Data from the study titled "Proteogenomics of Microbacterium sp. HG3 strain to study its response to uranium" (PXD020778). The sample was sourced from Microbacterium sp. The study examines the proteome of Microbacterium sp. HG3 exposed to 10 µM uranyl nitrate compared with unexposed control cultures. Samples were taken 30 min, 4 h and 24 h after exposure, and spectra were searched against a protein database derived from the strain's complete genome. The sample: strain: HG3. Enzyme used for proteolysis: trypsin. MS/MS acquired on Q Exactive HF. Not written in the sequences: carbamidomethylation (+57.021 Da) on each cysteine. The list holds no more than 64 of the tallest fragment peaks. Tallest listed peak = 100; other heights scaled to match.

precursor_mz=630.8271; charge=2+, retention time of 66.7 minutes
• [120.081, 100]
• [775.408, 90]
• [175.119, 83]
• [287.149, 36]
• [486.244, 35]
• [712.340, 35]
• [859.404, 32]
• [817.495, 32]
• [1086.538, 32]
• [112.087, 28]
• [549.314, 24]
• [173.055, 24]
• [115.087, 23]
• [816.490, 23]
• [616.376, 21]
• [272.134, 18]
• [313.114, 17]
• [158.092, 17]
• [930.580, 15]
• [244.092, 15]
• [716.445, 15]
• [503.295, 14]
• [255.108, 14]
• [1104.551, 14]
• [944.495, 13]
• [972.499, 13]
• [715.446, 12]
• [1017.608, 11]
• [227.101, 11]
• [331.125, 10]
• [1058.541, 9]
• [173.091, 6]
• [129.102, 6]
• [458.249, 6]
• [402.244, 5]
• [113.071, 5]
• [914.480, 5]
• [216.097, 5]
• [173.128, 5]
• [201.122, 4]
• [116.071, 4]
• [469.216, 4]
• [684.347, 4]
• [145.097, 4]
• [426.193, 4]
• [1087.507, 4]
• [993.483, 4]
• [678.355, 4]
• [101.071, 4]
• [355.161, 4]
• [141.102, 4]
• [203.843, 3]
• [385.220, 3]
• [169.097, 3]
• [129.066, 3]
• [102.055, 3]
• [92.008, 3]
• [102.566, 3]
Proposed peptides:
1) [Gln->pyro-Glu]-QAFRPEFLNR - high
Monoisotopic mass: 1259.6411 Da
Precursor error: -1.2 ppm
Share of listed intensity explained: 63%
Bonds covered: 6 of 9
Residues the ladder does not order: Q1-R4
Explained peaks: 101.07 Imm-Q; 102.06 Imm-E; 112.09 Imm-R-NH3; 120.08 Imm-F; 158.09 y1-NH3; 175.12 y1; 227.10 internal-PE; 272.13 y2-NH3; 313.11 b3-NH3; 385.22 y3-NH3; 402.24 y3; 458.25 a4; 469.22 b4-NH3; 486.24 b4; 549.31 y4; 678.36 y5; 684.35 a6; 712.34 b6; 775.41 y6; 859.40 b7; 914.48 y7-NH3; 944.50 a8; 972.50 b8; 1058.54 a9; 1086.54 b9
Probably co-isolated: DGASLTVISLQR, 2+, precursor 630.35. Ions: 173.06 b2; 244.09 b3; 331.13 b4; 503.30 y4; 616.38 y5; 715.45 y6; 816.49 y7